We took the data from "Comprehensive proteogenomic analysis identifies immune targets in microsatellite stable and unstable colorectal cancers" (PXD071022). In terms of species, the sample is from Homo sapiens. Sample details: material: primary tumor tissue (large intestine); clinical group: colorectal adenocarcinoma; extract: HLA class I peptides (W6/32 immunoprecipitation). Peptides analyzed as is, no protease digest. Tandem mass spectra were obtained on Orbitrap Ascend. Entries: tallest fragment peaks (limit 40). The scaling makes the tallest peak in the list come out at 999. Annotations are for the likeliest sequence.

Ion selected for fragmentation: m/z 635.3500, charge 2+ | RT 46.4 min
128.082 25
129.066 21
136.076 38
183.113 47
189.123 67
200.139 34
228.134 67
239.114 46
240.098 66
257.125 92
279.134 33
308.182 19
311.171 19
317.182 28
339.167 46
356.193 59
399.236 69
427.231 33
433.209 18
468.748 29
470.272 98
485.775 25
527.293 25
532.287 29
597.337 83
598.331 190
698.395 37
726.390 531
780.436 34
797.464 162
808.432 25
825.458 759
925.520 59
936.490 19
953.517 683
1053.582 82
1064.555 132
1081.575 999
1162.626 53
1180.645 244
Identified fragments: b9 = 1081.575, b7 = 825.458, b8 = 953.517, b6 = 726.390, b10 = 1180.645, b5 = 598.331, a7 = 797.464, b9-NH3 = 1064.555, b4 = 470.272, int. QQ = 257.125, a9 = 1053.582, b3 = 399.236, y2 = 189.123, int. QV = 228.134, int. QQV = 356.193, a8 = 925.520, b10-H2O = 1162.626, a6 = 698.395, int. QV-CO = 200.139, y4-H2O = 427.231, b8-NH3^2 = 468.748, b9-H2O^2 = 532.287, y3 = 317.182, b7-NH3 = 808.432, b8-NH3 = 936.490
Interpretation: RELAQQVQQVA (high)
Modifications: none
Elemental formula: C53H92N18O18
Precursor error: +1.4 ppm
Intensity explained: 89%
Measured neutral mass: 1268.685 Da
Order not shown by the fragments: R1-L3